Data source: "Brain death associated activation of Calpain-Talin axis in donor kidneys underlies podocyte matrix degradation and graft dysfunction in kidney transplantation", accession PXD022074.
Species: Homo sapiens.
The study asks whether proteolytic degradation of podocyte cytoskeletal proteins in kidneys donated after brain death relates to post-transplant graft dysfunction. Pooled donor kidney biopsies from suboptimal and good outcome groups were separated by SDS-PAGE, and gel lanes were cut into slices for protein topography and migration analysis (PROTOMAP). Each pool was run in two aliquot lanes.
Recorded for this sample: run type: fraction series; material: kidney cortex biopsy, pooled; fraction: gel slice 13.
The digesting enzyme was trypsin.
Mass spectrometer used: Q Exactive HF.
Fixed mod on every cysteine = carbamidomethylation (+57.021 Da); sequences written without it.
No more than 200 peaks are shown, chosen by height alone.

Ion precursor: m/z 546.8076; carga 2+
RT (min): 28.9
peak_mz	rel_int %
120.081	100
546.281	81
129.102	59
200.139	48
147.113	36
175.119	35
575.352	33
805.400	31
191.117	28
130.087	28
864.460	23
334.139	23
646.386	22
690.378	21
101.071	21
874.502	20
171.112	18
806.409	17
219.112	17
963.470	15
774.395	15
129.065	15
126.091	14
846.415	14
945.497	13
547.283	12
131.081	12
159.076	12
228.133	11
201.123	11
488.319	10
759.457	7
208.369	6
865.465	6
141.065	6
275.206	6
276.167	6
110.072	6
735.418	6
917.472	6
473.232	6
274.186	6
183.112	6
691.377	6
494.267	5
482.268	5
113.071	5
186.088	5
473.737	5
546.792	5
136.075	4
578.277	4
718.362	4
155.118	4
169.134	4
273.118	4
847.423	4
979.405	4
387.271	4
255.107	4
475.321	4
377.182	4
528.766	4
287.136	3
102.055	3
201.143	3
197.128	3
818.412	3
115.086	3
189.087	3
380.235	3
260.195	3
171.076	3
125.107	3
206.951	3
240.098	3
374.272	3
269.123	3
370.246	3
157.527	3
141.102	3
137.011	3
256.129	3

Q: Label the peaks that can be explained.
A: 120.08: imm. F, 129.10: y1-H2O, 130.09: y1-NH3, 147.11: y1, 191.12: a2, 219.11: b2, 255.11: int. GNT-H2O, 273.12: int. GNT, 275.21: y2, 334.14: b3, 374.27: y3, 380.24: y7²⁺, 475.32: y4, 646.39: y6, 759.46: y7, 818.41: b8, 874.50: y8

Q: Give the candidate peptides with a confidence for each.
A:
#1 FADIGNTVKK | very high

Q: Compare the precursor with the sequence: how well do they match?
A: The calculated m/z is 546.8060, so the error is +2.9 ppm.

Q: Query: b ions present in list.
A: b2, b3 and b8.

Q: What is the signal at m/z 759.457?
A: The ion y7 gives the peak at m/z 759.457; it corresponds to the last 7 residues (IGNTVKK), charge 1+.

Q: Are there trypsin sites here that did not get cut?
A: Number missed: 1, directly after K9.